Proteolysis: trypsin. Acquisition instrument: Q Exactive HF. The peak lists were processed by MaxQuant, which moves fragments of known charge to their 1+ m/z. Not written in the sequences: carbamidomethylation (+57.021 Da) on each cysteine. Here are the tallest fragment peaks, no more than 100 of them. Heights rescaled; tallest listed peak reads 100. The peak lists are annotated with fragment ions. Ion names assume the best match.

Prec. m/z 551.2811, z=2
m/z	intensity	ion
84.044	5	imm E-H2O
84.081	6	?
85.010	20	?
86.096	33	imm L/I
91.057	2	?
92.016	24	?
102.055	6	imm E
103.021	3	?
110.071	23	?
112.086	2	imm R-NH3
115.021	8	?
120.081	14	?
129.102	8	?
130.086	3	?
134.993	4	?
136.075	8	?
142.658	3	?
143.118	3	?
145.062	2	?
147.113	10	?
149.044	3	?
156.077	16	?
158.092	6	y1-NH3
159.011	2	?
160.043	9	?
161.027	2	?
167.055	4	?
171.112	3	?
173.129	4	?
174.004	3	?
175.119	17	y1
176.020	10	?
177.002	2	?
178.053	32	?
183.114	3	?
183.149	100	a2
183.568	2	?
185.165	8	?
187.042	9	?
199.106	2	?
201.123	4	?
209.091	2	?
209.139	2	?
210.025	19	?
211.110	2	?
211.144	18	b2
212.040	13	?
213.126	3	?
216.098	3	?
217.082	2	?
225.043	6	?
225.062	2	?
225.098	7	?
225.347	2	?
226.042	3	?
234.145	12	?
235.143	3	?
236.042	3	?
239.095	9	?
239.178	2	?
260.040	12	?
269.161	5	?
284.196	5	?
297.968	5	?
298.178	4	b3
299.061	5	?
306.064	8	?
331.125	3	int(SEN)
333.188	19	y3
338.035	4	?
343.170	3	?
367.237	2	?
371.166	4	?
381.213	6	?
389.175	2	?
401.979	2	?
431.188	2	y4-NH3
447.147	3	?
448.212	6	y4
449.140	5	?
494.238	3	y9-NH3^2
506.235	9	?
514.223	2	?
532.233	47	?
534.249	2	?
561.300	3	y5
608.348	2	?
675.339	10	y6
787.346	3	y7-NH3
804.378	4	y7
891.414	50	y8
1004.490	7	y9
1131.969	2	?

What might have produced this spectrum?
1. PISENLDSAR, probability 0.99

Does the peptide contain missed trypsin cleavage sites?
Zero missed sites.

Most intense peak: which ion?
The ion a2 gives the peak at m/z 183.149; it corresponds to the first 2 residues (PI), charge 1+, minus CO.

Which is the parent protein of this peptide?
Sperm acrosome membrane-associated protein 1 (Spaca1, Q9DA48), residues 136 to 145.

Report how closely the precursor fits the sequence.
The theoretical m/z is 551.2804, which gives an error of +1.3 ppm.